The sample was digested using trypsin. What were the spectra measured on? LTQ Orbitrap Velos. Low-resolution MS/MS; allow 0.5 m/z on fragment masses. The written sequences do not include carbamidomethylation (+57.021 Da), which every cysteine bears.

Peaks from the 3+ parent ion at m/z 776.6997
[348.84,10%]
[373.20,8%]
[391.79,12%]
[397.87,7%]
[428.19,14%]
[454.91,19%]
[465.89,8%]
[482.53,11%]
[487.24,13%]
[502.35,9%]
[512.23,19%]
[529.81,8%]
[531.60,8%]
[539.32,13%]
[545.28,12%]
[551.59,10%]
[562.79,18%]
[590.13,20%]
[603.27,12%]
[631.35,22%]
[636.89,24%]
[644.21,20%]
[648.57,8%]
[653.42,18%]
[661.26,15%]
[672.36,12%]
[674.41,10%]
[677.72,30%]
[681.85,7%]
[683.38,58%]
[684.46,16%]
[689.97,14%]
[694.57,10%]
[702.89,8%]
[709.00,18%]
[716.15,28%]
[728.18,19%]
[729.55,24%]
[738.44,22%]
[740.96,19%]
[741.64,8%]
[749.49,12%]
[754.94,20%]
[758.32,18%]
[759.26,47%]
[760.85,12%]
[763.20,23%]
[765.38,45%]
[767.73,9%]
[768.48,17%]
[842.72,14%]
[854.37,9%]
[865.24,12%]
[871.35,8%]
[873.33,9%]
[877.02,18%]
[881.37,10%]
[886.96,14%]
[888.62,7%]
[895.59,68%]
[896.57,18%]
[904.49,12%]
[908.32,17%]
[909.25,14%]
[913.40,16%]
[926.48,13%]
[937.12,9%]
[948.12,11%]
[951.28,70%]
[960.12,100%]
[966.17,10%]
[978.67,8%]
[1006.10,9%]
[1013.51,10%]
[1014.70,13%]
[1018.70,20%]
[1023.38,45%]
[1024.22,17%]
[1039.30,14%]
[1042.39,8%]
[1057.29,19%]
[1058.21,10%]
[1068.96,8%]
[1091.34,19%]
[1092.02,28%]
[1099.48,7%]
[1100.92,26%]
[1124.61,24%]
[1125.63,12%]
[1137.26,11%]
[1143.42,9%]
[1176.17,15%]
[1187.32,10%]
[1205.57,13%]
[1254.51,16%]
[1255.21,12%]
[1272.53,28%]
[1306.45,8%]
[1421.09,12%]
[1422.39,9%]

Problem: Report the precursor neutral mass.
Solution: Result 2327.077 Da; calc: (m/z − 1.00728) × 3.

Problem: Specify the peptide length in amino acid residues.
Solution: It has 19 residues.

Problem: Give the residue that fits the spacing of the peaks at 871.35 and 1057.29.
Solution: It works out to 185.94, which fits tryptophan (W) (residue mass 186.08).

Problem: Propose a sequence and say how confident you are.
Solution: [-17.0265]-QAVKETCAWFTDNYEQARK
Est. probability: 99%

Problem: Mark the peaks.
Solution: y6(2+) at 397.87, y4 at 502.35, b5 at 539.32, y9(2+) at 562.79, y5 at 631.35, b11(2+) at 653.42, y16(3+) at 683.38, y11(2+) at 729.55, b13-H2O(2+) or b13-NH3(2+) at 759.26, b13(2+) at 767.73, b8-NH3 at 854.37, b8 at 871.35, y14(2+) at 895.59, y7 at 908.32, y15(2+) at 960.12, b17(2+) at 1013.51, y8 at 1023.38, b9 at 1057.29, b9+i at 1058.21, y9 at 1124.61, y9+i at 1125.63

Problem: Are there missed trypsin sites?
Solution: The number of missed sites is 2: after K4 and R18.

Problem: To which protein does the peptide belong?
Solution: GDP-L-fucose synthase (GFUS, Q13630), residues 303 to 321.